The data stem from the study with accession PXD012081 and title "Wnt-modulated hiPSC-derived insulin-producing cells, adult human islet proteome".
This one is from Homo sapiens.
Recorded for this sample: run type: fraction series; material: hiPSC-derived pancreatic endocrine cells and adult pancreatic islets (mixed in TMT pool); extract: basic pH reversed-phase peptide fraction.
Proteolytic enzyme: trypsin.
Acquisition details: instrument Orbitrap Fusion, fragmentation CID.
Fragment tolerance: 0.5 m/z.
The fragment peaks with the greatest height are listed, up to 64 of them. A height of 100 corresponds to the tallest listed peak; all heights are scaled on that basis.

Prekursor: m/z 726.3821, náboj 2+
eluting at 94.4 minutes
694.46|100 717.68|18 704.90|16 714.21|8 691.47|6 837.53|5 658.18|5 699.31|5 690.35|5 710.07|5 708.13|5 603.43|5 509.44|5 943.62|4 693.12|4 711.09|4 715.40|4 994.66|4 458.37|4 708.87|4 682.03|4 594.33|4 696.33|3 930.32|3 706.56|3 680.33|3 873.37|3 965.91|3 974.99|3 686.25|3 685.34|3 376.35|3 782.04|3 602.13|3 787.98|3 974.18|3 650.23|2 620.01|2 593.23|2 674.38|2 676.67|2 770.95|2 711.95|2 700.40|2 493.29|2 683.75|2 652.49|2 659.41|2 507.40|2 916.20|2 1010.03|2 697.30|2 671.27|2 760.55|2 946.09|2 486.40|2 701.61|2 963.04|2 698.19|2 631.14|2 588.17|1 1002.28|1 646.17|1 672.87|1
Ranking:
1. (+229.16)-LDLM(+15.99)MNVNTR: 50%
2. (+229.16)-LDLMM(+15.99)NVNTR: 40%
From protein: Hydroxysteroid dehydrogenase-like protein 2 (HSDL2, Q6YN16) | Position in protein: 118-127
Annotation, assuming the first: 458.37 is b2, 603.43 is y5, 717.68 is prec-H2O²⁺, 994.66 is y8